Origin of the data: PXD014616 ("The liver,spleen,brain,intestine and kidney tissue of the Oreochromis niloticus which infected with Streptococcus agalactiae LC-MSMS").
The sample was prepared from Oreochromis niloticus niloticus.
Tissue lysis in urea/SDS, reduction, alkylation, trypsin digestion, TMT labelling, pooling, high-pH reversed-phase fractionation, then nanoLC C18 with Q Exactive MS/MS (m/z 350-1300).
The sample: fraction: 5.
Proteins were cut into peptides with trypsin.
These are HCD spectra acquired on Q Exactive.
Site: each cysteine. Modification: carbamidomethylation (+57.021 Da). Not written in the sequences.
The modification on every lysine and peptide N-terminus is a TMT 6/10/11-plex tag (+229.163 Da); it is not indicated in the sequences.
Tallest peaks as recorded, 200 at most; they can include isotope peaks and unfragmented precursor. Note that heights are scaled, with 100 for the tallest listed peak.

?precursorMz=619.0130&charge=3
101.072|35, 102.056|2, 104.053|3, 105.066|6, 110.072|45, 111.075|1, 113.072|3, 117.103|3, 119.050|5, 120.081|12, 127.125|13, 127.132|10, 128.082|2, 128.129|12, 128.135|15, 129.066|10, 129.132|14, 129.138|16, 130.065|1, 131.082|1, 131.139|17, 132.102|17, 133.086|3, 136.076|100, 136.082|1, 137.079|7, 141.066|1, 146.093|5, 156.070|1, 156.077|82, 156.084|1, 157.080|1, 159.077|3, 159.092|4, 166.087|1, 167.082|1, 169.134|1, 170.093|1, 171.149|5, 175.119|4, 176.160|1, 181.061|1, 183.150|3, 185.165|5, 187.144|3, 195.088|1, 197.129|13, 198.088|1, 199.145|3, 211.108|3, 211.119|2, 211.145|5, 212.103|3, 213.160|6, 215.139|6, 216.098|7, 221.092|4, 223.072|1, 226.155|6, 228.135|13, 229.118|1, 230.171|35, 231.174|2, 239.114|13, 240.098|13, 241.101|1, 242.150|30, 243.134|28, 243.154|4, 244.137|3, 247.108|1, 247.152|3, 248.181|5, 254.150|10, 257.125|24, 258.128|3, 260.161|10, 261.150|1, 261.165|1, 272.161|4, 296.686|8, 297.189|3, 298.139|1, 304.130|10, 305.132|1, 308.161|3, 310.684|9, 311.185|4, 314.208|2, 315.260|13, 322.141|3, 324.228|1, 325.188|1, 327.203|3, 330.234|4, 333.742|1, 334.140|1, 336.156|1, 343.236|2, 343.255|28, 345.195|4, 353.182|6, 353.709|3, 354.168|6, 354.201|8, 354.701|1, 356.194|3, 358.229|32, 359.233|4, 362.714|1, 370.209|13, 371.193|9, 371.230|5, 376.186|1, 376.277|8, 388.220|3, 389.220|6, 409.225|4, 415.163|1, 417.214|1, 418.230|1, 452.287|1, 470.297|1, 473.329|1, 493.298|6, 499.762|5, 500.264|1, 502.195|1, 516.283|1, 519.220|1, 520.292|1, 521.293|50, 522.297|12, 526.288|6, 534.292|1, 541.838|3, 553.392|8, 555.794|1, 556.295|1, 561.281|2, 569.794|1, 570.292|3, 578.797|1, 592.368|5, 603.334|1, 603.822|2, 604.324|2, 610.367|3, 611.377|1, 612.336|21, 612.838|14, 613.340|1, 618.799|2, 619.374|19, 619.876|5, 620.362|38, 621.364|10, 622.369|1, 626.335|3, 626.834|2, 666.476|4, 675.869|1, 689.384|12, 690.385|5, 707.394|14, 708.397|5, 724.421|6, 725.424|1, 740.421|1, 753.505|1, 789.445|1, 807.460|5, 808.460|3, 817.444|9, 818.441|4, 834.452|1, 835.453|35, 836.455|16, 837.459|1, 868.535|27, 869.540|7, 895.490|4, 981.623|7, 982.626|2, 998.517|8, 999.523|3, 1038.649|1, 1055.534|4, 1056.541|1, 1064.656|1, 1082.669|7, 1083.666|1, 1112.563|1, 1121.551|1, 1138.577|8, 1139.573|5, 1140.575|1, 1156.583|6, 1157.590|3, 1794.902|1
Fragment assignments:
ion	m/z
imm Q	101.072
tag reporter	127.125
tag reporter	127.132
tag reporter	128.129
tag reporter	128.135
tag reporter	129.132
tag reporter	129.138
tag reporter	131.139
y1	132.102
imm Y	136.076
imm Y iso1	137.079
tag ion	230.171
tag ion iso1	231.174
y2-H2O	242.150
y2-NH3	243.134
y2-H2O iso1	243.154
y2-NH3 iso1	244.137
int GTL-H2O	254.150
y2	260.161
y2 iso1	261.165
int GTL	272.161
int YGT-H2O	304.130
int YGT-H2O iso1	305.132
int TLV	314.208
int YGT	322.141
int VVQ	327.203
a1	330.234
int VQQ	356.194
b1	358.229
b1 iso1	359.233
y3-H2O	370.209
y3-NH3	371.193
int GTLV	371.230
y3	388.220
a2	493.298
b2	521.293
b2 iso1	522.297
a3	592.368
b3-NH3	603.334
b4-H2O	689.384
b4-H2O iso1	690.385
b4	707.394
b4 iso1	708.397
a5	807.460
a5 iso1	808.460
b5-H2O	817.444
b5-H2O iso1	818.441
b5	835.453
b5 iso1	836.455
b5 iso2	837.459
b6	998.517
b6 iso1	999.523
b7	1055.534
b7 iso1	1056.541
b8-H2O	1138.577
b8-H2O iso1	1139.573
b8-H2O iso2	1140.575
b8	1156.583
b8 iso1	1157.590
Assignment: QYVSQYGTLVVQQL (confidence 99%)
Modifications: only the fixed ones | Chemical formula: C82[13C]4H136N19[15N]O25 | Calculated monoisotopic mass: 1854.0090 Da | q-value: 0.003 | Species: Oreochromis niloticus | Measured neutral mass: 1854.017 Da